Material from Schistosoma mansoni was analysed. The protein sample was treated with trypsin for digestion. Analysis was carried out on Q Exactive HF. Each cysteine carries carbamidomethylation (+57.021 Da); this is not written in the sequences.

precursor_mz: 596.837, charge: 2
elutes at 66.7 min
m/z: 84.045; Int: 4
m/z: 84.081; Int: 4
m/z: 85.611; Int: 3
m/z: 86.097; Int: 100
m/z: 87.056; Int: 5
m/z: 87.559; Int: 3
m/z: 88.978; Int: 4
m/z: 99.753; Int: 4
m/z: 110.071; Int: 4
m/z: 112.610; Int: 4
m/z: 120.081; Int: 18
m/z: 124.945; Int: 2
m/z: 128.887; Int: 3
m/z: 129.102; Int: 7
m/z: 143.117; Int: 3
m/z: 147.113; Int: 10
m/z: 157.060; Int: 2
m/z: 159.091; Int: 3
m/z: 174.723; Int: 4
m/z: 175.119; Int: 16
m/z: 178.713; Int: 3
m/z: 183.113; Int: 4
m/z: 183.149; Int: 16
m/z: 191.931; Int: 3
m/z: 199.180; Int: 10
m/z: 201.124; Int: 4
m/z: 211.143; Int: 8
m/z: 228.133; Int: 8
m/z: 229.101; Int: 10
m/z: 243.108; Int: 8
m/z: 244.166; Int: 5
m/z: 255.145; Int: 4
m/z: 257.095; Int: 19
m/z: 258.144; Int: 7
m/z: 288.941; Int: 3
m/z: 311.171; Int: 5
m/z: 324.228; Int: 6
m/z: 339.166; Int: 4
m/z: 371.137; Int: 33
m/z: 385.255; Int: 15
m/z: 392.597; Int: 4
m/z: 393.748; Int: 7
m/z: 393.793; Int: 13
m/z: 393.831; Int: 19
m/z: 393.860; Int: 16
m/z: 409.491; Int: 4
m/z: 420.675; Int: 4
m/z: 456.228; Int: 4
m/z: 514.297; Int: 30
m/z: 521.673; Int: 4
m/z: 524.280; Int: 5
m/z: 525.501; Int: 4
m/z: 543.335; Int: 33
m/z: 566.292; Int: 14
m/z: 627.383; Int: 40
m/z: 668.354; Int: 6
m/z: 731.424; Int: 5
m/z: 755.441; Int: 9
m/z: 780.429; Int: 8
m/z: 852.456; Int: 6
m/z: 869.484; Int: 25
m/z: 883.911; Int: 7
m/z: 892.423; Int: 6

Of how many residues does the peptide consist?
Its length is 10 residues.

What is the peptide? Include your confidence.
[Gln->pyro-Glu]-QVINQIELPR (99%)

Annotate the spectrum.
84.045: a1, 86.097: L/I immonium, 87.056: N immonium, 175.119: y1, 183.113: a2, 183.149: internal-LP-28, 211.143: internal-LP, 228.133: internal-IN, 243.108: internal-NQ, 255.145: y2-17, 385.255: y3, 514.297: y4, 566.292: b5, 627.383: y5, 755.441: y6, 852.456: y7-17, 869.484: y7

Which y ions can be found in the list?
y1, y3, y4, y5, y6 and y7.

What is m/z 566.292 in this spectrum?
For m/z 566.292, the assignment is b5: the first 5 residues (QVINQ), charge 1+.

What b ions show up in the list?
b5.